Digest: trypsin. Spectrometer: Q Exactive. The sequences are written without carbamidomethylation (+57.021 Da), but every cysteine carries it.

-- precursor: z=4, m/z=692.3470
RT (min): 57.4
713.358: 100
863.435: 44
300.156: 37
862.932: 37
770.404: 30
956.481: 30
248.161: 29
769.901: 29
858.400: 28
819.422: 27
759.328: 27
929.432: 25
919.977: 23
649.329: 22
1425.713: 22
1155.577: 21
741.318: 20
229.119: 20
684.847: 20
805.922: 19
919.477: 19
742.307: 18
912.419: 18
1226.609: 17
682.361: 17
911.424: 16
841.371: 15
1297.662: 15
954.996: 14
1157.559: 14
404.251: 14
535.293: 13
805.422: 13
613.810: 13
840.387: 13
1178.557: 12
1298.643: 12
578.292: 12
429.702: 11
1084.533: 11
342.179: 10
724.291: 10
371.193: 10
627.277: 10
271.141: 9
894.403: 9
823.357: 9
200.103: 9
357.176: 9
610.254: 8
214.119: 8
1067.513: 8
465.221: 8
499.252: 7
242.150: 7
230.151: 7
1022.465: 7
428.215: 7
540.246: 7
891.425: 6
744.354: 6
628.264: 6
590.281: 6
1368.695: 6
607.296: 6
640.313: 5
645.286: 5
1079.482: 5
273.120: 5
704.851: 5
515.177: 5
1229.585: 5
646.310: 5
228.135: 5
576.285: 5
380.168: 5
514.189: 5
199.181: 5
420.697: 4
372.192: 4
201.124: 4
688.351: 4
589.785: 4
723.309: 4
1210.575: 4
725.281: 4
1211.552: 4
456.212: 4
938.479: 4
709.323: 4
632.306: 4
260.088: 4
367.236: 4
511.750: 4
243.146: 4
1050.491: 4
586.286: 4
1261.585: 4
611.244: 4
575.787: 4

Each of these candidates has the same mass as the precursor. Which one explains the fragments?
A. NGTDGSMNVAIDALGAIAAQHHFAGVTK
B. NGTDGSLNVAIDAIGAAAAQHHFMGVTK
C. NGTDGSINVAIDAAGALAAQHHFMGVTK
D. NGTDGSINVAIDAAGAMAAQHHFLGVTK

NGTDGSLNVAIDAIGAAAAQHHFMGVTK, listed as B. A count of matched b and y ions gives 5 for A, 29 for B, 23 for C and 14 for D.

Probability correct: 0.99
Fragment ions: 713.36 [y14^2], 863.44 [y17^2 iso1], 300.16 [internal AID], 862.93 [y17^2], 770.40 [y15^2 iso1], 956.48 [y8], 248.16 [y2], 769.90 [y15^2], 858.40 [b9], 819.42 [y7], 759.33 [b8], 929.43 [b10], 919.98 [y18^2 iso1], 649.33 [y12^2], 1425.71 [y14], 1155.58 [y10], 741.32 [b8-H2O], 229.12 [internal ID], 684.85 [y13^2], 805.92 [y16^2 iso1], 919.48 [y18^2], 742.31 [b8-NH3], 1226.61 [y11], 682.36 [y6], 911.42 [b10-H2O], 841.37 [b9-NH3], 1297.66 [y12], 955.00 [y19^2], 1157.56 [b12], 404.25 [y4], 535.29 [y5], 805.42 [y16^2], 613.81 [y11^2], 840.39 [b9-H2O], 578.29 [y10^2], 1084.53 [y9], 342.18 [internal AAAQ], 371.19 [internal AIDA], 627.28 [b7-H2O], 271.14 [internal AAQ], 200.10 [internal AQ], 357.18 [internal DAIG], 214.12 [internal NV], 1067.51 [y9-NH3], 242.15 [internal AIG], 230.15 [y2-H2O], 628.26 [b7-NH3], 1368.70 [y13], 645.29 [b7], 273.12 [b3], 704.85 [y14-NH3^2], 515.18 [b6-NH3], 228.14 [internal LN], 514.19 [b6-H2O], 372.19 [internal GSLN], 201.12 [internal SL], 1210.58 [b25^2], 1211.55 [b13-NH3], 938.48 [y8-H2O], 260.09 [internal DGS]